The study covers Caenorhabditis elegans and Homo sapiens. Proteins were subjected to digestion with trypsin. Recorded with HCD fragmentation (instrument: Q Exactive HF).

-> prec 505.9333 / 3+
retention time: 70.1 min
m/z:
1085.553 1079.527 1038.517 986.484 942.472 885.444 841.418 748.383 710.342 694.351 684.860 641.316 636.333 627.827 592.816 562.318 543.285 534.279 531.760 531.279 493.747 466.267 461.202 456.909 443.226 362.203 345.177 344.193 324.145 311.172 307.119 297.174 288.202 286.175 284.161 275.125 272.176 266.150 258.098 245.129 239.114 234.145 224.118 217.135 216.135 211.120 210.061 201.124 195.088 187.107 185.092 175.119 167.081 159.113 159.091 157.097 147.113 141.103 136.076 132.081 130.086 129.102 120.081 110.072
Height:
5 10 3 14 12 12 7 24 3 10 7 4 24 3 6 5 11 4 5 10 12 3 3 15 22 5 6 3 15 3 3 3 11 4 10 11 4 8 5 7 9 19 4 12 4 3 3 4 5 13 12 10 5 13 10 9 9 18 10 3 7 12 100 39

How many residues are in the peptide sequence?
It contains 14 residues.

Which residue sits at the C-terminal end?
That is lysine (K).

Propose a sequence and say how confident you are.
FPSVVTHGESLQSK
Confidence: high, 99%

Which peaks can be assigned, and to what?
110.072 -> imm H, 120.081 -> imm F, 129.102 -> y1-H2O, 130.086 -> y1-NH3, 147.113 -> y1, 157.097 -> int(PS-CO), 159.113 -> int(SV-CO), 167.081 -> int(PS-H2O), 185.092 -> int(PS), 187.107 -> int(SV), 195.088 -> int(HG), 201.124 -> int(VT), 211.120 -> int(TH-CO), 216.135 -> y2-H2O, 217.135 -> a2, 234.145 -> y2, 239.114 -> int(TH), 245.129 -> b2, 266.150 -> int(PSV-H2O), 284.161 -> int(PSV), 286.175 -> int(SVV), 344.193 -> y3-H2O, 345.177 -> y3-NH3, 362.203 -> y3, 443.226 -> y8 2+, 456.909 -> y13 3+, 493.747 -> y9 2+, 534.279 -> y10-H2O 2+, 543.285 -> y10 2+, 562.318 -> y5, 592.816 -> y11 2+, 627.827 -> y12-NH3 2+, 636.333 -> y12 2+, 684.860 -> y13 2+, 748.383 -> y7, 885.444 -> y8, 986.484 -> y9, 1085.553 -> y10